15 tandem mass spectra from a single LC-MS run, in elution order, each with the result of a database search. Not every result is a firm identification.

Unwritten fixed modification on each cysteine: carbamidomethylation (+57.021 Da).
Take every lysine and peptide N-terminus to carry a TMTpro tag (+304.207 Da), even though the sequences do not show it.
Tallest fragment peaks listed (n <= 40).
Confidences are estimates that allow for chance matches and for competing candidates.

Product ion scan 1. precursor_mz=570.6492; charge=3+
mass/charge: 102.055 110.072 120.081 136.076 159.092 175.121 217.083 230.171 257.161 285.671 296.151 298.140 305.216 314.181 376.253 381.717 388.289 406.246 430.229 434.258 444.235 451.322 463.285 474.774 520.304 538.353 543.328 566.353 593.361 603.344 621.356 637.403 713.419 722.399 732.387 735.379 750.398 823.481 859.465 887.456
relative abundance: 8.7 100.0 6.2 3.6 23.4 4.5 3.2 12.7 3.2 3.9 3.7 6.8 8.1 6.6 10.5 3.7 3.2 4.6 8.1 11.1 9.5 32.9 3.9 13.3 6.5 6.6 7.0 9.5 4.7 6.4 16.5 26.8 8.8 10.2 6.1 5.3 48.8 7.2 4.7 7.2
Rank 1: ASGTEHWWK
Estimated confidence: confident
Modified residues: only the fixed ones
Identified fragments: imm(E) = 102.055, imm(H) = 110.072, imm(W) = 159.092, intact tag = 305.216, b1 = 376.253, b6²⁺ = 444.235, y1 = 451.322, b2 = 463.285, b3 = 520.304, a4 = 593.361, b4-H2O = 603.344, b4 = 621.356, y2 = 637.403, a5 = 722.399, b5-H2O = 732.387, b5 = 750.398, y3 = 823.481, a6 = 859.465, b6 = 887.456

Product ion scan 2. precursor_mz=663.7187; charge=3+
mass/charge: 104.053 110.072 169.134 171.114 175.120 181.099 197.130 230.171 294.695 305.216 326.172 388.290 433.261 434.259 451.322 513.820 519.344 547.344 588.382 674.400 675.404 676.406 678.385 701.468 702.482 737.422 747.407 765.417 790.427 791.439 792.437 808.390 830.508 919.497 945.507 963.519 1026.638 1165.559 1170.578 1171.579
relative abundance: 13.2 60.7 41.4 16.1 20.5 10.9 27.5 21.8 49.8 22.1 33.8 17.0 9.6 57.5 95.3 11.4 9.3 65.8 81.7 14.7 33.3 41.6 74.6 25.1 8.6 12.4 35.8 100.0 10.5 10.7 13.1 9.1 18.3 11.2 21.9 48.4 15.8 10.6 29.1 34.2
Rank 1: EIMSPTPVELHK
Estimated confidence: confident
Modified residues: only the fixed ones
Identified fragments: imm(M) = 104.053, imm(H) = 110.072, internal PV-CO = 169.134, internal PV = 197.130, y2²⁺ = 294.695, intact tag = 305.216, internal PVE = 326.172, b1 = 434.259, y1 = 451.322, y6²⁺ = 513.820, a2 = 519.344, b2 = 547.344, y2 = 588.382, b3 = 678.385, y3 = 701.468, a4 = 737.422, b4-H2O = 747.407, b4 = 765.417, y4 = 830.508, b6-H2O = 945.507, b6 = 963.519, y6 = 1026.638

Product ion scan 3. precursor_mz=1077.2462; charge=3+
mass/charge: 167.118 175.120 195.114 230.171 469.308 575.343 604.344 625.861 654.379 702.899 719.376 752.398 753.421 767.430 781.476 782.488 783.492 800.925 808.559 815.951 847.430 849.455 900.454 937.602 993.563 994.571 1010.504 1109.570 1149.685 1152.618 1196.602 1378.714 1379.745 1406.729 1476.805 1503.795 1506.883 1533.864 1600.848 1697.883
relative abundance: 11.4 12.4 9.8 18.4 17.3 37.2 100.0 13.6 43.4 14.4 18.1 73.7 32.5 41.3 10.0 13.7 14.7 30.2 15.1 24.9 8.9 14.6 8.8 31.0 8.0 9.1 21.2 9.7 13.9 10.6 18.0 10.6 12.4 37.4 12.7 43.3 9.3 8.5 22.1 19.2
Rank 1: AKEPDTGPEPPPPLSVYQNGTATVR
Estimated confidence: fairly confident
Modified residues: only the fixed ones
Identified fragments: internal PP-CO = 167.118, y1 = 175.120, internal PP = 195.114, b3²⁺ = 469.308, b5²⁺ = 575.343, y6 = 604.344, b6²⁺ = 625.861, b7²⁺ = 654.379, b8²⁺ = 702.899, b9²⁺ = 767.430, b2 = 808.559, b10²⁺ = 815.951, b3 = 937.602, b5 = 1149.685, b9 = 1533.864

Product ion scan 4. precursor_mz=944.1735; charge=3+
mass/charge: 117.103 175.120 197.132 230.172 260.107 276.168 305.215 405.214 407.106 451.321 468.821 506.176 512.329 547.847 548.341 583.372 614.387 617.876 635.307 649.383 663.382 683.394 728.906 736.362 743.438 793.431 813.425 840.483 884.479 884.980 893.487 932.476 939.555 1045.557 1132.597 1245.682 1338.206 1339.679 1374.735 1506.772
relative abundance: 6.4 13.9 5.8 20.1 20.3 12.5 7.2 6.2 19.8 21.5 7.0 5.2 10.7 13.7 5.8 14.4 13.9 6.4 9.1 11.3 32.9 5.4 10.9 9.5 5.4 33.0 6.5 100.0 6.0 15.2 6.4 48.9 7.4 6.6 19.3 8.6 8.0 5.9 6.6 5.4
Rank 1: KAQSAACMEISLPVTTEETR
Estimated confidence: confident
Modified residues: only the fixed ones
Identified fragments: y1 = 175.120, internal PV = 197.132, y2 = 276.168, intact tag = 305.215, y3 = 405.214, b3²⁺ = 468.821, b4²⁺ = 512.329, b5²⁺ = 547.847, b6²⁺ = 583.372, y5 = 635.307, b7²⁺ = 663.382, b8²⁺ = 728.906, y6 = 736.362, b9²⁺ = 793.431, b11-H2O²⁺ = 884.479, b11-NH3²⁺ = 884.980, b11²⁺ = 893.487, y8 = 932.476, y9 = 1045.557, y10 = 1132.597, y11 = 1245.682, y12 = 1374.735

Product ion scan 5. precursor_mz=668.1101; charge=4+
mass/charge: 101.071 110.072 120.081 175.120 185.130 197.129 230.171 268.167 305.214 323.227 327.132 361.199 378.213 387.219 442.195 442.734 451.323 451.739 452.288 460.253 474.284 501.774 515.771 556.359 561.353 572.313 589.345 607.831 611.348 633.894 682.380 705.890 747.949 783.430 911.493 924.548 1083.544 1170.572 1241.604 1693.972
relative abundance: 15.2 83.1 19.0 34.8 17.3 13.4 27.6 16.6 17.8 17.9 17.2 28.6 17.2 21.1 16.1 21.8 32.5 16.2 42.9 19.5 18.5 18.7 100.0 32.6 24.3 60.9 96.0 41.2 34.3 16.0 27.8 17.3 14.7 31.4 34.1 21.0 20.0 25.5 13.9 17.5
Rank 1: FHPSEQLALTASGDQTAHIWR
Estimated confidence: fairly confident
Modified residues: only the fixed ones
Identified fragments: imm(Q) = 101.071, imm(H) = 110.072, imm(F) = 120.081, y1 = 175.120, internal LA = 185.130, intact tag = 305.214, y2 = 361.199, b4-H2O²⁺ = 378.213, b4²⁺ = 387.219, internal PSEQ = 442.195, b5-H2O²⁺ = 442.734, b5²⁺ = 451.739, b1 = 452.288, y3 = 474.284, b6²⁺ = 515.771, a2 = 561.353, b7²⁺ = 572.313, b2 = 589.345, b8²⁺ = 607.831, y4 = 611.348, y5 = 682.380, b10-H2O²⁺ = 705.890, y6 = 783.430, y7 = 911.493, y9 = 1083.544, y10 = 1170.572, y11 = 1241.604

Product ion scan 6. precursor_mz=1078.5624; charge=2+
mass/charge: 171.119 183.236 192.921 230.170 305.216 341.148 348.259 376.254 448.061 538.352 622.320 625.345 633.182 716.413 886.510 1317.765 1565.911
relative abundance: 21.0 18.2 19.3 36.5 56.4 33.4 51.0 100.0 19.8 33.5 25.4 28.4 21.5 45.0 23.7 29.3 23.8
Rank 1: APQDVAMEDLEDKS
Estimated confidence: tentative
Identified fragments: intact tag = 305.216, internal PQD = 341.148, a1 = 348.259, b1 = 376.254, y2 = 538.352, b6 = 886.510

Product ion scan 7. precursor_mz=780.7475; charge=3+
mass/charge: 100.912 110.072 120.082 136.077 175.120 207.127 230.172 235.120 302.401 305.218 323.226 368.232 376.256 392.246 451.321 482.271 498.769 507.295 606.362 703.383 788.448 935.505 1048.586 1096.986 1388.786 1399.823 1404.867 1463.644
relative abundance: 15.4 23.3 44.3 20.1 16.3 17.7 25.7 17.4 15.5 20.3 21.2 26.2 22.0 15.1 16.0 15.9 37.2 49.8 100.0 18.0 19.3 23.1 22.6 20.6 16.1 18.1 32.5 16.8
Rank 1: AMVPHSSMFIFSTTNPIR
Estimated confidence: fairly confident
Modified residues: only the fixed ones
Identified fragments: imm(H) = 110.072, imm(F) = 120.082, y1 = 175.120, internal PH-CO = 207.127, internal PH = 235.120, intact tag = 305.218, y3-NH3 = 368.232, b1 = 376.256, y4-NH3 = 482.271, b7-H2O²⁺ = 498.769, b2 = 507.295, b3 = 606.362, b10²⁺ = 703.383, y8 = 935.505, y9 = 1048.586

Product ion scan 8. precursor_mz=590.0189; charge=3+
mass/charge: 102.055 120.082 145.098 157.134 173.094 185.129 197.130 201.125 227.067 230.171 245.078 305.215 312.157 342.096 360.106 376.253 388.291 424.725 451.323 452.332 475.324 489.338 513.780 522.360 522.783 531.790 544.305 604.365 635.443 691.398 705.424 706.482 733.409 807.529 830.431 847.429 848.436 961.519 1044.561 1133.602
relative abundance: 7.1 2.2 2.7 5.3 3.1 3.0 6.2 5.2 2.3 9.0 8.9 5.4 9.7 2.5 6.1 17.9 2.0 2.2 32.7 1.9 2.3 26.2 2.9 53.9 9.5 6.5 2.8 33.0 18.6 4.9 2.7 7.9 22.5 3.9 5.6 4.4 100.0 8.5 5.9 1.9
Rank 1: AIDEDLTALAK
Estimated confidence: confident
Modified residues: only the fixed ones
Identified fragments: imm(E) = 102.055, internal TA-CO = 145.098, internal AL-CO = 157.134, internal TA = 173.094, internal AL = 185.129, internal DE-H2O = 227.067, internal DE = 245.078, intact tag = 305.215, internal DED-H2O = 342.096, internal DED = 360.106, b1 = 376.253, y1 = 451.323, b2 = 489.338, y2 = 522.360, b3 = 604.365, y3 = 635.443, y4 = 706.482, b4 = 733.409, y5 = 807.529, b5-H2O = 830.431, b5 = 848.436, b6 = 961.519, b7-H2O = 1044.561, b8 = 1133.602

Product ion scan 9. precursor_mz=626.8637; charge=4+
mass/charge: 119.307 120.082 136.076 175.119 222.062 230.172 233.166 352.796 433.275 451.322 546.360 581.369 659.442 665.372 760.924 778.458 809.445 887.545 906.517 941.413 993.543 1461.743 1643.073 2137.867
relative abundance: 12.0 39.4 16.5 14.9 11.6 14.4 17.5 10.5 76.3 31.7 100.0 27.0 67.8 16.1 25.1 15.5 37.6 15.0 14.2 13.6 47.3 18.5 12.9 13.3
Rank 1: QLLIDPEDDVRDNILK
Estimated confidence: fairly confident
Modified residues: only the fixed ones
Identified fragments: b1 = 433.275, y1 = 451.322, b2 = 546.360, y7²⁺ = 581.369, b3 = 659.442, y10²⁺ = 760.924, y11²⁺ = 809.445

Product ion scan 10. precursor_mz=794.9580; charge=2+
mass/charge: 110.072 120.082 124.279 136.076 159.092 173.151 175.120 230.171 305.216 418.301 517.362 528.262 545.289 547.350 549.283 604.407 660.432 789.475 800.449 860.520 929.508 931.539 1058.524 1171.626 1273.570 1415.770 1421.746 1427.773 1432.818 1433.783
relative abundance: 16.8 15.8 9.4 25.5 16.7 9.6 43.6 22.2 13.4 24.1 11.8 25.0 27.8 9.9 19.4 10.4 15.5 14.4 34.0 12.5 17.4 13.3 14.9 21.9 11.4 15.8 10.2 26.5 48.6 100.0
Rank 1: LLEEAALPSWR
Estimated confidence: confident
Modified residues: only the fixed ones
Identified fragments: imm(W) = 159.092, y1 = 175.120, intact tag = 305.216, b1 = 418.301, y4-NH3 = 528.262, y4 = 545.289, b3 = 660.432, b4 = 789.475, y7 = 800.449, b5 = 860.520, b6 = 931.539, y9 = 1058.524, y10 = 1171.626

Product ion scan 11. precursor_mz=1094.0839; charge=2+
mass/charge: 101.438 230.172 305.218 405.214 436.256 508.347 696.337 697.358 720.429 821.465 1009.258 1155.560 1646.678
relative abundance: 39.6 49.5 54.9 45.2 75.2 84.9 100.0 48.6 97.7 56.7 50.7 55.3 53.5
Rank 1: MMELSEEVLTPDGK
Estimated confidence: fairly confident
Modified residues: only the fixed ones
Identified fragments: b1 = 436.256, y2 = 508.347, b3 = 696.337, y4 = 720.429, y5 = 821.465

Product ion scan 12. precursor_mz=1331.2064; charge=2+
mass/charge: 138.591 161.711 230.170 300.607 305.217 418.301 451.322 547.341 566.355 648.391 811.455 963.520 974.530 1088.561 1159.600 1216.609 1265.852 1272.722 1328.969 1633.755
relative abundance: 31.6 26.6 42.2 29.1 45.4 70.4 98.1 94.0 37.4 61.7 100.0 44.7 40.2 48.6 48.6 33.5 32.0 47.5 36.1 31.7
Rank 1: LETYYNATEPVISFYDK
Estimated confidence: confident
Modified residues: only the fixed ones
Identified fragments: intact tag = 305.217, b1 = 418.301, y1 = 451.322, b2 = 547.341, y2 = 566.355, b3 = 648.391, b4 = 811.455, y5 = 963.520, b6 = 1088.561, b7 = 1159.600, y8 = 1272.722

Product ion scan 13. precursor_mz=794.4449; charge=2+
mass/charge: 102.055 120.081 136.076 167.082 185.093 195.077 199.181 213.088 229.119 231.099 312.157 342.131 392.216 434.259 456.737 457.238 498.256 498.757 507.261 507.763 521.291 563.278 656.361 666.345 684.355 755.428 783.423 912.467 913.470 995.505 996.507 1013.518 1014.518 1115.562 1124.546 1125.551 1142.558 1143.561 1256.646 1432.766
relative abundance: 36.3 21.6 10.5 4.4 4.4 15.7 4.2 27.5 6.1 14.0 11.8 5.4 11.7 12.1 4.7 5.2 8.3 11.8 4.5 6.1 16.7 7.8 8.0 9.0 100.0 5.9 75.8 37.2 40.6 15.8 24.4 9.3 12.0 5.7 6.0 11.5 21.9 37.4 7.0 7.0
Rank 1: LYMMLPVFNR
Estimated confidence: tentative
Alternatives: EEVNTRSRHR [doubtful]
Identified fragments for the first candidate: imm(F) = 120.081, imm(Y) = 136.076

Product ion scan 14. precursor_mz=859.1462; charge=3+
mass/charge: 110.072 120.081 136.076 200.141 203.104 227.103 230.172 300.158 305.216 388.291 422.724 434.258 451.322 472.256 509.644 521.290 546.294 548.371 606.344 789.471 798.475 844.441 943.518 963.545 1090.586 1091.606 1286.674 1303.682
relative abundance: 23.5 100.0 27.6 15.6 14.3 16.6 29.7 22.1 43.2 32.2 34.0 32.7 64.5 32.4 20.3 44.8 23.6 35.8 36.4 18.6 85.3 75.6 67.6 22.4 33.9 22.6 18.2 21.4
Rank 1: ESPPEVFIEGIFQPSYK
Estimated confidence: fairly confident
Modified residues: only the fixed ones
Identified fragments: imm(F) = 120.081, imm(Y) = 136.076, internal PE = 227.103, internal IEG = 300.158, intact tag = 305.216, b1 = 434.258, y1 = 451.322, b2 = 521.290, y4 = 798.475, b5 = 844.441, b6 = 943.518, b7 = 1090.586

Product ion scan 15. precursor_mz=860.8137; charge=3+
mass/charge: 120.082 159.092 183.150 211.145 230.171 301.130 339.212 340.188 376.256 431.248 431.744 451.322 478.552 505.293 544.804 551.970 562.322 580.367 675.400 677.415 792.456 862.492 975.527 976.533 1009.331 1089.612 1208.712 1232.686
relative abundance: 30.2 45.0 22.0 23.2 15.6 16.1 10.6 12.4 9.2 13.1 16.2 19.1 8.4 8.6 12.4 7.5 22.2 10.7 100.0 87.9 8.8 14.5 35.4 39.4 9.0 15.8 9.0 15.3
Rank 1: AEGLWNLFLPLETDPEK
Estimated confidence: confident
Modified residues: only the fixed ones
Identified fragments: imm(F) = 120.082, imm(W) = 159.092, internal LP-CO = 183.150, internal LP = 211.145, internal WN = 301.130, y3²⁺ = 339.212, internal PLE = 340.188, b1 = 376.256, y1 = 451.322, b2 = 505.293, b3 = 562.322, y2 = 580.367, b4 = 675.400, y3 = 677.415, y4 = 792.456, b6 = 975.527, b6 isotope = 976.533, y8 = 1232.686

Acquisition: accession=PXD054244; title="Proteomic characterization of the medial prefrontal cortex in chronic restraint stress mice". Sample from Mus musculus. Experimental condition: material: medial prefrontal cortex. Proteins were digested with trypsin. The instrument in this experiment was Orbitrap Fusion Lumos.